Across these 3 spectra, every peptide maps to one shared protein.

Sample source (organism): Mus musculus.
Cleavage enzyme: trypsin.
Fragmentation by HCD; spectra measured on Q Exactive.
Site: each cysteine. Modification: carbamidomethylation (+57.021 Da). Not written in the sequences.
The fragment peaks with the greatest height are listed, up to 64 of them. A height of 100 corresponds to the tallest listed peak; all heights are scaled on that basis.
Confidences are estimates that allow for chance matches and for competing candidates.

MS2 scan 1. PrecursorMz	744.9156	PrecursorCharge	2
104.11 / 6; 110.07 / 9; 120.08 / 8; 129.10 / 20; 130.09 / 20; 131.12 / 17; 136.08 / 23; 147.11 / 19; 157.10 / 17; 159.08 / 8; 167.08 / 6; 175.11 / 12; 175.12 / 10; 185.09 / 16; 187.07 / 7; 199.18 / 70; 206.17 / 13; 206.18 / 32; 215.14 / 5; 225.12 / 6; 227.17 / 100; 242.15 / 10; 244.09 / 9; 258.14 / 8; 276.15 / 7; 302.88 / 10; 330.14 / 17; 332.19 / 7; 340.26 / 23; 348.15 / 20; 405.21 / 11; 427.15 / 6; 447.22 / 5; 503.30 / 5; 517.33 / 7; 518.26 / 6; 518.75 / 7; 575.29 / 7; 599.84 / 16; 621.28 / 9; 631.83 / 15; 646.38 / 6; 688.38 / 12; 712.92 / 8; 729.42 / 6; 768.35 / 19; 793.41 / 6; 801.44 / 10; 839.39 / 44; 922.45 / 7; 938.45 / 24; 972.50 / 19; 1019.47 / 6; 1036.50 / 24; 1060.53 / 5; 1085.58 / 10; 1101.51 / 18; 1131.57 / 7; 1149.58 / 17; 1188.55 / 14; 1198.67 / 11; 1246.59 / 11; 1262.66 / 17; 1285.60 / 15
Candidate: ILLLNEM(+15.99)EKLEK
Reliability: 0.90
Identified fragments:
104.11 / 6 [?]; 110.07 / 9 [?]; 120.08 / 8 [?]; 129.10 / 20 [y(1)-H2O]; 130.09 / 20 [y(1)-NH3]; 131.12 / 17 [?]; 136.08 / 23 [?]; 147.11 / 19 [y(1)]; 157.10 / 17 [?]; 159.08 / 8 [?]; 167.08 / 6 [?]; 175.11 / 12 [?]; 175.12 / 10 [?]; 185.09 / 16 [?]; 187.07 / 7 [?]; 199.18 / 70 [a(2)]; 206.17 / 13 [?]; 206.18 / 32 [?]; 215.14 / 5 [?]; 225.12 / 6 [?]; 227.17 / 100 [b(2)]; 242.15 / 10 [?]; 244.09 / 9 [int(NE)]; 258.14 / 8 [y(2)-H2O]; 276.15 / 7 [y(2)]; 302.88 / 10 [?]; 330.14 / 17 [?]; 332.19 / 7 [?]; 340.26 / 23 [b(3)]; 348.15 / 20 [?]; 405.21 / 11 [?]; 427.15 / 6 [?]; 447.22 / 5 [?]; 503.30 / 5 [?]; 517.33 / 7 [y(4)]; 518.26 / 6 [int(M(+15.99)EKL)]; 518.75 / 7 [y(8)(2+)]; 575.29 / 7 [y(9)(2+)]; 599.84 / 16 [y(10)-CH4SO(2+)]; 621.28 / 9 [?]; 631.83 / 15 [y(10)(2+)]; 646.38 / 6 [y(5)]; 688.38 / 12 [y(11)(2+)]; 712.92 / 8 [p-CH4SO(2+)]; 729.42 / 6 [y(6)-CH4SO]; 768.35 / 19 [?]; 793.41 / 6 [y(6)]; 801.44 / 10 [?]; 839.39 / 44 [?]; 922.45 / 7 [y(7)]; 938.45 / 24 [?]; 972.50 / 19 [b(8)]; 1019.47 / 6 [y(8)-NH3]; 1036.50 / 24 [y(8)]; 1060.53 / 5 [?]; 1085.58 / 10 [y(9)-CH4SO]; 1101.51 / 18 [?]; 1131.57 / 7 [y(9)-H2O]; 1149.58 / 17 [y(9)]; 1188.55 / 14 [?]; 1198.67 / 11 [y(10)-CH4SO]; 1246.59 / 11 [?]; 1262.66 / 17 [y(10)]; 1285.60 / 15 [?]

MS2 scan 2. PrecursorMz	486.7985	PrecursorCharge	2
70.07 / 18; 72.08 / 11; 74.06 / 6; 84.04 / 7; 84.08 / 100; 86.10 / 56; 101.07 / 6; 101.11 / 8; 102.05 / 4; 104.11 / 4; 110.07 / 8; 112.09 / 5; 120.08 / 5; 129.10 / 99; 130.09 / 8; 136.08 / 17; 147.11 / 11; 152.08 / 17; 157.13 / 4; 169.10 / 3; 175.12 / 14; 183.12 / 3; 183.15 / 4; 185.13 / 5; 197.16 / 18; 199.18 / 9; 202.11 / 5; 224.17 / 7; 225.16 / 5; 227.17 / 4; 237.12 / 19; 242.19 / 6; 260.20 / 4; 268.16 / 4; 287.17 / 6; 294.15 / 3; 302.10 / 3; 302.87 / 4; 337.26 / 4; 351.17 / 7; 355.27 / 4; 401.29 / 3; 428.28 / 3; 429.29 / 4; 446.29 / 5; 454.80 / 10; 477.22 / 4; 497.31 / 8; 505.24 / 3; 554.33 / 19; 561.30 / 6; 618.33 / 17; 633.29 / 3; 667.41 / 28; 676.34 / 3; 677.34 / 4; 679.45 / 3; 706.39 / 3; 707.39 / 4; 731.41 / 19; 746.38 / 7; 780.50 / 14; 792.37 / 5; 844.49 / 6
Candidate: KLLGPLGM(+15.99)K
Reliability: 0.99
Identified fragments:
70.07 / 18 [immonium P]; 72.08 / 11 [?]; 74.06 / 6 [?]; 84.04 / 7 [?]; 84.08 / 100 [immonium K-NH3]; 86.10 / 56 [immonium L/I]; 101.07 / 6 [?]; 101.11 / 8 [a(1)]; 102.05 / 4 [?]; 104.11 / 4 [?]; 110.07 / 8 [?]; 112.09 / 5 [?]; 120.08 / 5 [?]; 129.10 / 99 [y(1)-H2O]; 130.09 / 8 [y(1)-NH3]; 136.08 / 17 [?]; 147.11 / 11 [y(1)]; 152.08 / 17 [?]; 157.13 / 4 [?]; 169.10 / 3 [?]; 175.12 / 14 [?]; 183.12 / 3 [?]; 183.15 / 4 [?]; 185.13 / 5 [?]; 197.16 / 18 [?]; 199.18 / 9 [?]; 202.11 / 5 [?]; 224.17 / 7 [b(2)-H2O]; 225.16 / 5 [b(2)-NH3]; 227.17 / 4 [?]; 237.12 / 19 [?]; 242.19 / 6 [b(2)]; 260.20 / 4 [?]; 268.16 / 4 [int(LGP)]; 287.17 / 6 [y(3)-CH4SO]; 294.15 / 3 [y(2)]; 302.10 / 3 [?]; 302.87 / 4 [?]; 337.26 / 4 [b(3)-H2O]; 351.17 / 7 [y(3)]; 355.27 / 4 [b(3)]; 401.29 / 3 [?]; 428.28 / 3 [?]; 429.29 / 4 [?]; 446.29 / 5 [?]; 454.80 / 10 [p-CH4SO(2+)]; 477.22 / 4 [?]; 497.31 / 8 [y(5)-CH4SO]; 505.24 / 3 [?]; 554.33 / 19 [y(6)-CH4SO]; 561.30 / 6 [y(5)]; 618.33 / 17 [y(6)]; 633.29 / 3 [?]; 667.41 / 28 [y(7)-CH4SO]; 676.34 / 3 [?]; 677.34 / 4 [?]; 679.45 / 3 [b(7)]; 706.39 / 3 [?]; 707.39 / 4 [?]; 731.41 / 19 [y(7)]; 746.38 / 7 [?]; 780.50 / 14 [y(8)-CH4SO]; 792.37 / 5 [?]; 844.49 / 6 [y(8)]

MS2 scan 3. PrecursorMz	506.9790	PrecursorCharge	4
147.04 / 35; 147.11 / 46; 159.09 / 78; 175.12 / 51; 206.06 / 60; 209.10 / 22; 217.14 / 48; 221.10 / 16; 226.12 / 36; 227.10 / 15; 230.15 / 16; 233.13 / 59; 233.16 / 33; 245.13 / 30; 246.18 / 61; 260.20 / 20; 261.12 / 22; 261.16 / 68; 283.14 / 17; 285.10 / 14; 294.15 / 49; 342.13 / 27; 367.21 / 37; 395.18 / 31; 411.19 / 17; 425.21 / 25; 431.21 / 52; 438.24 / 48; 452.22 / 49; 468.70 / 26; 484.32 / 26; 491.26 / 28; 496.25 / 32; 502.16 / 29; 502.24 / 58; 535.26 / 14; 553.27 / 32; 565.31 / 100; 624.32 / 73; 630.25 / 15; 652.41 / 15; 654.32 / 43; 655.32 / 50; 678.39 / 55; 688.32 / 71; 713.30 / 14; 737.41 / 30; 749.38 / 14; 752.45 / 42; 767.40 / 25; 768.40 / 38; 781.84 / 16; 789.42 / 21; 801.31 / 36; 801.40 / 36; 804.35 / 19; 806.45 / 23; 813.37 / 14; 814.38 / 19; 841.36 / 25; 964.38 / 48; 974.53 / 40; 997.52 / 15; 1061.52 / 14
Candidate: YGNKPEDCPYLWAHM(+15.99)K
Reliability: 0.99
Identified fragments:
147.04 / 35 [?]; 147.11 / 46 [y(1)]; 159.09 / 78 [immonium W]; 175.12 / 51 [?]; 206.06 / 60 [?]; 209.10 / 22 [?]; 217.14 / 48 [?]; 221.10 / 16 [?]; 226.12 / 36 [?]; 227.10 / 15 [?]; 230.15 / 16 [y(2)-CH4SO]; 233.13 / 59 [?]; 233.16 / 33 [?]; 245.13 / 30 [?]; 246.18 / 61 [?]; 260.20 / 20 [?]; 261.12 / 22 [?]; 261.16 / 68 [?]; 283.14 / 17 [?]; 285.10 / 14 [?]; 294.15 / 49 [y(2)]; 342.13 / 27 [int(PED)]; 367.21 / 37 [y(3)-CH4SO]; 395.18 / 31 [int(WAH)]; 411.19 / 17 [?]; 425.21 / 25 [?]; 431.21 / 52 [y(3)]; 438.24 / 48 [y(4)-CH4SO]; 452.22 / 49 [?]; 468.70 / 26 [?]; 484.32 / 26 [?]; 491.26 / 28 [?]; 496.25 / 32 [?]; 502.16 / 29 [int(PEDC)]; 502.24 / 58 [y(4)]; 535.26 / 14 [?]; 553.27 / 32 [?]; 565.31 / 100 [?]; 624.32 / 73 [y(5)-CH4SO]; 630.25 / 15 [?]; 652.41 / 15 [?]; 654.32 / 43 [?]; 655.32 / 50 [?]; 678.39 / 55 [?]; 688.32 / 71 [y(5)]; 713.30 / 14 [?]; 737.41 / 30 [y(6)-CH4SO]; 749.38 / 14 [?]; 752.45 / 42 [?]; 767.40 / 25 [?]; 768.40 / 38 [?]; 781.84 / 16 [y(12)(2+)]; 789.42 / 21 [?]; 801.31 / 36 [?]; 801.40 / 36 [y(6)]; 804.35 / 19 [b(7)]; 806.45 / 23 [?]; 813.37 / 14 [?]; 814.38 / 19 [?]; 841.36 / 25 [?]; 964.38 / 48 [b(8)]; 974.53 / 40 [?]; 997.52 / 15 [y(8)-CH4SO]; 1061.52 / 14 [y(8)]

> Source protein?
Glycogen debranching enzyme (Agl, F8VPN4).